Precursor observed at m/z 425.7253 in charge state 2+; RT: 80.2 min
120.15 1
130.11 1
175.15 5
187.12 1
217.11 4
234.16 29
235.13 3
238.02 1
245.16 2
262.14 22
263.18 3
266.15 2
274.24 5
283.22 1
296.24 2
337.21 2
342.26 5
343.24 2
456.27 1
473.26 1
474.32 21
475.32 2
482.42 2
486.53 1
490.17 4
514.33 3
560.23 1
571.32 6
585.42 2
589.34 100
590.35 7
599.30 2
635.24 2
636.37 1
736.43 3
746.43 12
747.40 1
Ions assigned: 175.15 [y_1 +R] | 274.24 [y_2 +V] | 474.32 [y_4 +LS] | 589.34 [y_5 +D] | 736.43 [y_6 +F] | 262.14 [b_2 +NF] | 490.17 [b_4 +DL] | 571.32 [y_5-H2O] | 245.16 [b_2-NH3] | 234.16 [a_2] | 475.32 [y_4 isotope] | 590.35 [y_5 isotope]
Peptide call: NFDLSVR [fairly high]
Molecular formula: C37H59N11O12 | Calculated mass: 849.4345 Da | Precursor mass error: +1.9 ppm | Matched intensity: 78% | Bond coverage: 6 of 6 | Measured neutral mass: 849.436 Da

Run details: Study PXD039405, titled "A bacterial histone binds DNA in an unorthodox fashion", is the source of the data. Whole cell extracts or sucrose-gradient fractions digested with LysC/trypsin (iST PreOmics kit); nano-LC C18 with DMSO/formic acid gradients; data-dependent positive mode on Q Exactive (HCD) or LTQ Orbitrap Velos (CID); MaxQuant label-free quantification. Experimental condition: organism: Bdellovibrio bacteriovorus; material: cells; extract: sucrose gradient top fraction (soluble cytosolic proteins); method: LTQ Orbitrap Velos, CID, 120 min stepped gradient. enzyme=trypsin. Spectra were acquired by CID fragmentation. Fragment masses are of low resolution, good to about 0.5 m/z.